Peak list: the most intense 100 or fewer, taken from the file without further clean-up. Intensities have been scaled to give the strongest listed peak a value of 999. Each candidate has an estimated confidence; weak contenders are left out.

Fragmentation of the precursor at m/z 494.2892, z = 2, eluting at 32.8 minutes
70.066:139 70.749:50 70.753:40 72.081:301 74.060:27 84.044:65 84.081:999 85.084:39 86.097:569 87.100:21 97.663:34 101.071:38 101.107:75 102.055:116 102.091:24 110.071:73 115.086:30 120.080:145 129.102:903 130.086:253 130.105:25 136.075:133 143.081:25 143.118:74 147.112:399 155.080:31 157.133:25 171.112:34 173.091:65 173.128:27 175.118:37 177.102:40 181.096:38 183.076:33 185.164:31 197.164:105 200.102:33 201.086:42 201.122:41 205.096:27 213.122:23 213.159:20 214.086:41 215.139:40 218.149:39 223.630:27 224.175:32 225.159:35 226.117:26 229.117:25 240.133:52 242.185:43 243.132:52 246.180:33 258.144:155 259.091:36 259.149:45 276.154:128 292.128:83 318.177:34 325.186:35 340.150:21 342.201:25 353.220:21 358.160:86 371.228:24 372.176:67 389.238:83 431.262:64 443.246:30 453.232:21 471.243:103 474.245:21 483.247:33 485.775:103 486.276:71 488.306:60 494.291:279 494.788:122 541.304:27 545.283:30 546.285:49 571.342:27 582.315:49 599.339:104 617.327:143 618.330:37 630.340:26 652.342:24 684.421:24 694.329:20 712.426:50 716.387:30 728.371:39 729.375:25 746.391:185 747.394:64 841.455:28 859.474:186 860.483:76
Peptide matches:
1. KLEDLLEK, probability 70%
2. KILDELEK, probability 10%
The evidence is split between these peptides.
Peak identities for the first candidate: 84.044 [immonium E-H2O], 84.081 [immonium K-NH3], 85.084 [immonium K-NH3 isotope], 86.097 [immonium L/I], 87.100 [immonium L/I isotope], 101.107 [a1], 102.055 [immonium E], 129.102 [y1-H2O], 130.086 [y1-NH3], 130.105 [y1-H2O isotope], 147.112 [y1], 224.175 [b2-H2O], 225.159 [b2-NH3], 242.185 [b2], 258.144 [y2-H2O], 259.149 [y2-H2O isotope], 276.154 [y2], 340.150 [internal LED-H2O], 342.201 [internal DLL], 353.220 [b3-H2O], 358.160 [internal LED], 371.228 [b3], 389.238 [y3], 471.243 [internal LEDL], 485.775 [precursor-NH3++], 486.276 [precursor-NH3++ isotope], 494.291 [precursor++], 494.788 [precursor++ isotope], 571.342 [a5], 582.315 [b5-NH3], 599.339 [b5], 712.426 [b6], 746.391 [y6], 747.394 [y6 isotope], 841.455 [b7], 859.474 [y7], 860.483 [y7 isotope]

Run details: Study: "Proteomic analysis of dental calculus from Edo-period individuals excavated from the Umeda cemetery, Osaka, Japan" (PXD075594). The sample: organism: Homo sapiens; material: dental calculus (archaeological). The proteins had been digested by trypsin. The fragmentation method was HCD, and the measurements were made on Q Exactive Plus.